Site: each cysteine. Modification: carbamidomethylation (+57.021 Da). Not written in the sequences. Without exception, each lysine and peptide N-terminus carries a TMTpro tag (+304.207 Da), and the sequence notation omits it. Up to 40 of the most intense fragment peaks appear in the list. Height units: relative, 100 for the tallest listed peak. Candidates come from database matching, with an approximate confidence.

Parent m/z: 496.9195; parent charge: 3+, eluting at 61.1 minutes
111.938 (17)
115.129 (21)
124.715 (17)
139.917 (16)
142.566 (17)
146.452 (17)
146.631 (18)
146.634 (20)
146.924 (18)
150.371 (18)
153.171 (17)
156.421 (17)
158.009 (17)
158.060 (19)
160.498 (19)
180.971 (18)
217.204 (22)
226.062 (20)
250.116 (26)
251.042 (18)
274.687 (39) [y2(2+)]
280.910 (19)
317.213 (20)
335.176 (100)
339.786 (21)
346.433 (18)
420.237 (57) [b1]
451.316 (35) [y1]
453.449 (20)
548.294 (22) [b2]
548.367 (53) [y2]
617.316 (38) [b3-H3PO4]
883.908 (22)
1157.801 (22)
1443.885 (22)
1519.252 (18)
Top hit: DQS(ph)PEPK, almost certain
Modifications: phosphorylation on S3; Monoisotopic mass: 1487.7518 Da; Precursor error: -10.2 ppm; Share of listed intensity explained: 27%; Protein match: A-kinase anchor protein 3 (AKAP3, O75969); Measured neutral mass: 1487.737 Da; Order not fixed by the main ion series: S3-E5

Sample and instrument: Sample: Homo sapiens. Obese participants were followed before and 3 and 6 months after bariatric surgery, and compared with normal-weight controls. Sperm and seminal fluid proteomes and phosphoproteomes were measured with TMT labelling. Cleavage enzyme: trypsin. Instrument used: Q Exactive. Fragmentation used: HCD.